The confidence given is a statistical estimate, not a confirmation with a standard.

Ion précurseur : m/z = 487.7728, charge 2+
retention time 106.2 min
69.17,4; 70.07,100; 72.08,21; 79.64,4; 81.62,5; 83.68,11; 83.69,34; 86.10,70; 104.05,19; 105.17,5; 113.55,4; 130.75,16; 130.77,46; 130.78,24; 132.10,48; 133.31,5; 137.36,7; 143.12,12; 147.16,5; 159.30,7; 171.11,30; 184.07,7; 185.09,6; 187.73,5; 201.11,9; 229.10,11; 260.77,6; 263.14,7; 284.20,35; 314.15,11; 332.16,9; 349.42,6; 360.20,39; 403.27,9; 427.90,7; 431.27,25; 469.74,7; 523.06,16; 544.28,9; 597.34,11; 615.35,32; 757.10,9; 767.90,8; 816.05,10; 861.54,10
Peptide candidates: {"VAIFPSPML": "99%"}
Modified residues: none; Chemical formula: C47H75N9O11S; Calculated mass: 973.5307 Da; Explained intensity: 66%; Bond coverage: 6 of 8; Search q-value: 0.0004; Measured neutral mass: 973.531 Da; Order not fixed by the main ion series: V1-A2, P5-S6
Matched peaks: 132.10 y1, 263.14 y2, 360.20 y3, 544.28 y5, 171.11 b2, 284.20 b3, 431.27 b4, 615.35 b6, 597.34 b6-H2O, 143.12 a2, 403.27 a4, 185.09 int(PS), 201.11 int(PM-CO), 229.10 int(PM), 314.15 int(FPS-H2O), 332.16 int(FPS), 70.07 immonium P, 72.08 immonium V, 86.10 immonium L/I, 104.05 immonium M

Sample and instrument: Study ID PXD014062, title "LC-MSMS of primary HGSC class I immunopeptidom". organism=Homo sapiens. Recorded for this sample: material: ovarian tumor tissue; clinical group: high-grade serous ovarian carcinoma; extract: MHC class I immunoprecipitated peptides (W6/32). The peptides went into the measurement without being digested by a protease. Recorded on Q Exactive HF.